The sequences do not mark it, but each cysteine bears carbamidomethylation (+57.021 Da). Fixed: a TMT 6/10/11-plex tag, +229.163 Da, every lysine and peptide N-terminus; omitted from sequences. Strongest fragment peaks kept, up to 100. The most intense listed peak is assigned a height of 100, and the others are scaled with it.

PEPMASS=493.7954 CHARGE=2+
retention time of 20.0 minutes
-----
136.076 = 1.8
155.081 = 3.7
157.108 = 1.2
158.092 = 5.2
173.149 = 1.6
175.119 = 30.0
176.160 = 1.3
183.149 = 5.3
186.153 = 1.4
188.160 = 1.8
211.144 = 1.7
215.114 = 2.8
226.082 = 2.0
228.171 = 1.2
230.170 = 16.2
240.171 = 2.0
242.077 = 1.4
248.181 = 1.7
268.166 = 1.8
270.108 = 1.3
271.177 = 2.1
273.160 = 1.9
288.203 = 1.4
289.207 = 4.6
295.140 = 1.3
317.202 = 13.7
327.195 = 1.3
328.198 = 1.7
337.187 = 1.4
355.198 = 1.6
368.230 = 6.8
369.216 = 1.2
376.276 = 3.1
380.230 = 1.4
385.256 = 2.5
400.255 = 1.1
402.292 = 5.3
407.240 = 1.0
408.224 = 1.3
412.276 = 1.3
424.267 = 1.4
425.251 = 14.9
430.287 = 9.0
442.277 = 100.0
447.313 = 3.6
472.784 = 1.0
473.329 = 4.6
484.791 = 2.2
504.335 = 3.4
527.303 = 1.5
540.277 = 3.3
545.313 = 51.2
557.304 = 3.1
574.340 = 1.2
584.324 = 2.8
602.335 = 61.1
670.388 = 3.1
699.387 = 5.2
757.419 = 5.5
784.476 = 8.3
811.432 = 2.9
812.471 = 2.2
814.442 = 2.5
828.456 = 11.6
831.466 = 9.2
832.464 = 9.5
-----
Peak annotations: {"175.119": "y1", "288.203": "y2", "385.256": "y3", "442.277": "y4", "557.304": "y5", "670.388": "y6", "317.202": "b1", "430.287": "b2", "545.313": "b3", "602.335": "b4", "699.387": "b5", "812.471": "b6", "157.108": "y1-H2O", "158.092": "y1-NH3", "271.177": "y2-NH3", "368.230": "y3-NH3", "424.267": "y4-H2O", "425.251": "y4-NH3", "540.277": "y5-NH3", "412.276": "b2-H2O", "527.303": "b3-H2O", "584.324": "b4-H2O", "289.207": "a1", "402.292": "a2", "574.340": "a4", "784.476": "a6", "484.791": "p-H2O^2+", "155.081": "int(GP)", "183.149": "int(PI-CO)", "211.144": "int(PI)", "268.166": "int(GPI)", "270.108": "int(DGP)", "230.170": "whole tag"}
Plausible peptides:
1. SIDGPIR: 0.99
Theoretical neutral mass: 985.5759 Da
Mass error: +0.3 ppm
Share of listed intensity explained: 80%
Backbone bonds with an ion: 6 of 6
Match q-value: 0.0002
Protein: G1 to S phase transition 2 (Gspt2, A0A096MJE3)
Species: Rattus norvegicus
Stretches of unproven order: none

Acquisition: The sample was sourced from Rattus norvegicus. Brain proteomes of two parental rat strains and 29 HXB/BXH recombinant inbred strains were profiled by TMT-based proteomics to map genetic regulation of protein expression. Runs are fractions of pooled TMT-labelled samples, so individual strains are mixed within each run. Conditions of this sample: material: whole brain. Protease: trypsin. Precursors were fragmented using HCD; instrument: Orbitrap Fusion.